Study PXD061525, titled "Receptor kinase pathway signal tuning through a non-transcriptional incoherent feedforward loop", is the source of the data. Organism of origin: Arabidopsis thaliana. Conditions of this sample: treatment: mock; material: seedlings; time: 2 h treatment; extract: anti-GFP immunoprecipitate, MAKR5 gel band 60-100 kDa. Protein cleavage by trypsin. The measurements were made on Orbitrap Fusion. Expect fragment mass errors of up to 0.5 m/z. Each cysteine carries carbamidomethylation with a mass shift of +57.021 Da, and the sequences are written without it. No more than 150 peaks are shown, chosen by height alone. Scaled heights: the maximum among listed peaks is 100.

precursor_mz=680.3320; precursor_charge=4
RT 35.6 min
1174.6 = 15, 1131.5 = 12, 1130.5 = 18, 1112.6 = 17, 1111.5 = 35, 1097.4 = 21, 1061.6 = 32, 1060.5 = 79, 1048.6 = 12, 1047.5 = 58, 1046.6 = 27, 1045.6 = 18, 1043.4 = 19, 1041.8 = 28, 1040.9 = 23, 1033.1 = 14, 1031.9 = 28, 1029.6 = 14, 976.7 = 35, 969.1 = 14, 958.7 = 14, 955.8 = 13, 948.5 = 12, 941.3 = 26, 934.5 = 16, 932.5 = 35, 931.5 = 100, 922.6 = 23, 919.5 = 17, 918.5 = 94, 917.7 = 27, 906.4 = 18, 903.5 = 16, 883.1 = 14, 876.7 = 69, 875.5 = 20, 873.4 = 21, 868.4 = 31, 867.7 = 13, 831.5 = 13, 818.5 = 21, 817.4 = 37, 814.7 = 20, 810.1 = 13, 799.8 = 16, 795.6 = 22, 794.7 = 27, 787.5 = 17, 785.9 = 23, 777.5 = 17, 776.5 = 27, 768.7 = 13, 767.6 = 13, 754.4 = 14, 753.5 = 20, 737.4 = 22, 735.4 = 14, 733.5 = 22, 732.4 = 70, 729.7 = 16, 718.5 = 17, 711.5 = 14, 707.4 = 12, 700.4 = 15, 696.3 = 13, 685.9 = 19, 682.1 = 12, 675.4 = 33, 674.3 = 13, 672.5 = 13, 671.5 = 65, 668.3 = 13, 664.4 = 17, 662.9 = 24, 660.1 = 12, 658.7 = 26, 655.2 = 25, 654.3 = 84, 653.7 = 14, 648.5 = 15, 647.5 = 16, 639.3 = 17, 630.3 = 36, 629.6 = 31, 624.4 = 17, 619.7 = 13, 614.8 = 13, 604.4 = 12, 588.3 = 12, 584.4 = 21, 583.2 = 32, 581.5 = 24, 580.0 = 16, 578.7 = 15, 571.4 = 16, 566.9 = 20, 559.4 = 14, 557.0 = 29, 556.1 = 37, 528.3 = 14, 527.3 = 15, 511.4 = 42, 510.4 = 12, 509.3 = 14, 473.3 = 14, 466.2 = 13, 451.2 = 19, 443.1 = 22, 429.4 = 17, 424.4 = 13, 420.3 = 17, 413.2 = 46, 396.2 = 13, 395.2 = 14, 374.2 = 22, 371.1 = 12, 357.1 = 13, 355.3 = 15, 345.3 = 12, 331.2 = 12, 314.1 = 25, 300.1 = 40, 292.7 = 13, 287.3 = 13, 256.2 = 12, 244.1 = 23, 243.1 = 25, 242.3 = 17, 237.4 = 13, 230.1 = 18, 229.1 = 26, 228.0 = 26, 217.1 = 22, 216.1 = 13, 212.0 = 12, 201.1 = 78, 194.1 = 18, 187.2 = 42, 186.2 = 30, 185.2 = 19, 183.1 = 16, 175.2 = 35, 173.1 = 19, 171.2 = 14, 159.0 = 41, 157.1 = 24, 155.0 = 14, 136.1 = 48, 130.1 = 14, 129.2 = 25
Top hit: INGQILGAAEYDNTFGWDNKHAGAR
Chance of being right: 99%
Monoisotopic mass: 2717.2946 Da
Intensity explained: 17%
Backbone bonds with an ion: 13 of 24
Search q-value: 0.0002
Stretches of unproven order: I1-N2, G3-Q4, I5-G7, A9-E10, N13-F15, G16-W17, N19-K20, A22-A24
Peak labels: 136.1: immonium Y, 159.0: immonium W, 175.2: y1, 228.0: b2, 374.2: y4, 413.2: b4, 511.4: y5, 639.3: y6 or b6, 671.5: b13-H2O++ or y12-H2O++, 696.3: b7, 737.4: y13++, 753.5: y7, 868.4: y8, 876.7: y15++, 976.7: y17++, 1111.5: y10, 1130.5: b11, 1131.5: b11 isotope